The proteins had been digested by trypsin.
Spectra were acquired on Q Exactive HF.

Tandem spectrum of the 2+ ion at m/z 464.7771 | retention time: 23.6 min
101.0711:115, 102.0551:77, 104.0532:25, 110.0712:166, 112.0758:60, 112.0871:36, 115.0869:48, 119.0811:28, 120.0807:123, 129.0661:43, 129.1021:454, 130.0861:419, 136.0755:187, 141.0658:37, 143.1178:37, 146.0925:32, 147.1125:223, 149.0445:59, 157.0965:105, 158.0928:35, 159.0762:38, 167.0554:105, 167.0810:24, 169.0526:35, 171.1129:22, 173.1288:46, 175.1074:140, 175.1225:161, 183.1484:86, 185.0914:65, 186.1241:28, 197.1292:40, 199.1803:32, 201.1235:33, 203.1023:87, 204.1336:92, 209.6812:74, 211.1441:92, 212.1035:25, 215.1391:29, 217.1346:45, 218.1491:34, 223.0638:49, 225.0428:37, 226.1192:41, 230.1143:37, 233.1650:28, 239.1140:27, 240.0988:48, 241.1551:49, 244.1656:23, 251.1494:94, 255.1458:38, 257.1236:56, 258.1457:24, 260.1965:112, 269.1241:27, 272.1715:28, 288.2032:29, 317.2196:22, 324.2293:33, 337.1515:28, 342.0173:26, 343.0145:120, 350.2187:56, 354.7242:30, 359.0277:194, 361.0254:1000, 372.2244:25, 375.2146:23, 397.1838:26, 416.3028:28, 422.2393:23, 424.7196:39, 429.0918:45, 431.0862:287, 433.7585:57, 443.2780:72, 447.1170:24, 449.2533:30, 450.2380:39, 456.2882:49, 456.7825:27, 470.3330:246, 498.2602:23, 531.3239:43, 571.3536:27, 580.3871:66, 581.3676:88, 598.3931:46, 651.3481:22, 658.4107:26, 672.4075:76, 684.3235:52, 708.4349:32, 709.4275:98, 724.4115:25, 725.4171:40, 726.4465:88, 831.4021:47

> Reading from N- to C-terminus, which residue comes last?
Residue: lysine (K).

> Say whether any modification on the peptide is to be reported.
No.

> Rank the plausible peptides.
1) TTQQPIIK, firm, 99%

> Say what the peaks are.
101.07: immonium Q; 129.10: y1-18; 130.09: y1-17; 147.11: y1; 175.11: a2; 185.09: b2-18; 203.10: b2; 260.20: y2; 324.23: int. PII; 470.33: y4; 581.37: y5-17; 598.39: y5; 651.35: b6-18; 709.43: y6-17; 726.45: y6